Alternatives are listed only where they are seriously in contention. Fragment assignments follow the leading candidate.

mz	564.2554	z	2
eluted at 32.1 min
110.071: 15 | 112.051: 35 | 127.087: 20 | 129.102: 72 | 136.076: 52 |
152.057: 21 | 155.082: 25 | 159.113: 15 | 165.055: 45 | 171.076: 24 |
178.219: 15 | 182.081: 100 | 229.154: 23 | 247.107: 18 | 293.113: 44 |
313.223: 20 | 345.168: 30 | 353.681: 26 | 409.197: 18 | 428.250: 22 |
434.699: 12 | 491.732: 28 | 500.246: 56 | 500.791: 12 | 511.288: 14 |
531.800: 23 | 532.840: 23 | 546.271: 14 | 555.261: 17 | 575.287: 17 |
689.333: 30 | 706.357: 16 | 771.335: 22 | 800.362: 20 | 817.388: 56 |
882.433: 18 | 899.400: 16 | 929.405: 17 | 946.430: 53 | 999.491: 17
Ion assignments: 182.081 [y1] | 313.223 [b3] | 428.250 [b4] | 575.287 [b5] | 689.333 [b6] | 345.168 [b6++] | 817.388 [b7] | 409.197 [b7++] | 946.430 [b8] | 293.113 [y2-H2O] | 511.288 [b5-CH4SO] | 800.362 [b7-NH3] | 882.433 [b8-CH4SO] | 929.405 [b8-NH3] | 136.076 [imm Y]
Matches:
* KLADM(+15.99)NQEY | almost certain, 99%
PTMs: oxidation on M5
Theoretical neutral mass: 1126.4965 Da
Backbone bonds with an ion: 6 of 8
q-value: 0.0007
Observed mass: 1126.496 Da
Order not fixed by the main ion series: K1-A3

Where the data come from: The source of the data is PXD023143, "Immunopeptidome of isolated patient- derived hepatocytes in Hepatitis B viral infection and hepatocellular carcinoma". Sample source (organism): Homo sapiens. Experimental condition: extract: HLA-I bound peptides (immunoprecipitation). The samples were not digested with a protease. Instrument: Orbitrap Fusion Lumos, HCD.